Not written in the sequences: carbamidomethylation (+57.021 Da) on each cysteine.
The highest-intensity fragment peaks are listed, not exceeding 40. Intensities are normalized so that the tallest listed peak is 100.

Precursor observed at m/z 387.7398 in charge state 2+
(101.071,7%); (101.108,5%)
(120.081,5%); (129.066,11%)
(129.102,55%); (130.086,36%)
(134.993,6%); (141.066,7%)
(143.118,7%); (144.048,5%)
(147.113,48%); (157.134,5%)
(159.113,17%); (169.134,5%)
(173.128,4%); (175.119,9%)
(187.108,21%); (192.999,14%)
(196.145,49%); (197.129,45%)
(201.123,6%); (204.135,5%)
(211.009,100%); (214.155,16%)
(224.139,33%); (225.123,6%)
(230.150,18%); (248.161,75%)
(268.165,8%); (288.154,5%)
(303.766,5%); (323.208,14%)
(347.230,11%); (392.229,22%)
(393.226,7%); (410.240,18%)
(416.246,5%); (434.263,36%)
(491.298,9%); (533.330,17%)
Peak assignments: y1 147.113, y2 248.161, y3 347.230, y4 434.263, y5 533.330, y1-H2O 129.102, y1-NH3 130.086, y2-H2O 230.150, y4-H2O 416.246, b2-H2O 224.139, b2-NH3 225.123, b3-H2O 323.208, b4-H2O 410.240, a1 101.071, a2 214.155, internal-VS-CO 159.113, internal-VT-CO 173.128, internal-VS 187.108, internal-VT 201.123, internal-SVT 288.154, Imm-K 101.108
Possible sequences:
* QLVSVTK (confidence 99%)
Modifications: none; Matched intensity: 58%; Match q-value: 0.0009; Protein match: Heat shock protein 83 (Hsp83, P02828); Location: 525-531; Protein's organism: Drosophila melanogaster; Order not shown by the fragments: Q1-L2

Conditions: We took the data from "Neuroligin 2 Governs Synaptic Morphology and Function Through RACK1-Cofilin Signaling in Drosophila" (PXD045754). Derived from Drosophila melanogaster. The study asks how Drosophila Neuroligin 2 (DNlg2) controls F-actin assembly at the neuromuscular junction. Mass spectrometry was used to find DNlg2-interacting proteins. One experiment used GFP-Trap pull-down of EGFP-tagged DNlg2 against a GFP-only control. The other used GST pull-downs of the extracellular and intracellular DNlg2 fragments incubated with adult fly head lysate. Conditions of this sample: extract: affinity pull-down. The protein sample was treated with trypsin for digestion. Fragment spectra were generated by HCD and measured on Q Exactive.